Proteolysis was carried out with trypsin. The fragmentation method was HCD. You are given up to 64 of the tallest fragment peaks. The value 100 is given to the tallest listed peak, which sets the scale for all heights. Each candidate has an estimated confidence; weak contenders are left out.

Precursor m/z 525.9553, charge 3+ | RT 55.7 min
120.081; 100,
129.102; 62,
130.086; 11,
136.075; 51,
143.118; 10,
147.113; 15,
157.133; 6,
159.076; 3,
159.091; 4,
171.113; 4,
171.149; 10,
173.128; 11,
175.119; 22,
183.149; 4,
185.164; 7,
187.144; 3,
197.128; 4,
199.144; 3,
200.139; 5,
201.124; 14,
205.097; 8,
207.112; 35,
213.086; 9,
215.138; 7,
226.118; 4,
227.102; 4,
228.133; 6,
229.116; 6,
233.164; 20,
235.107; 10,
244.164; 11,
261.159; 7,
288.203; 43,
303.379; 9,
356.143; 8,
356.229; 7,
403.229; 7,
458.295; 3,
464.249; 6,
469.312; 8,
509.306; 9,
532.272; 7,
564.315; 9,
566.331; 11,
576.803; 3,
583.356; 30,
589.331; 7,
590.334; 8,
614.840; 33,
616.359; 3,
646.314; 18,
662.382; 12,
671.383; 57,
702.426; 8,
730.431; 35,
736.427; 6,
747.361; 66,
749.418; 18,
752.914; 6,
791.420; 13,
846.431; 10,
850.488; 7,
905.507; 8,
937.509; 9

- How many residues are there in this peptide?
  The peptide has 14 residues.

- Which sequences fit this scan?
  KGVAINFVTNEDIR
ID confidence: almost certain

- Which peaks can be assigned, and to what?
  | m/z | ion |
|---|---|
| 120.081 | F immonium |
| 175.119 | y1 |
| 228.133 | internal GVA |
| 288.203 | y2 |
| 356.229 | b4 |
| 403.229 | y3 |
| 464.249 | y12^3 |
| 469.312 | b5 |
| 532.272 | y4 |
| 566.331 | b6-NH3 |
| 583.356 | b6 |
| 646.314 | y5 |
| 747.361 | y6 |
| 846.431 | y7 |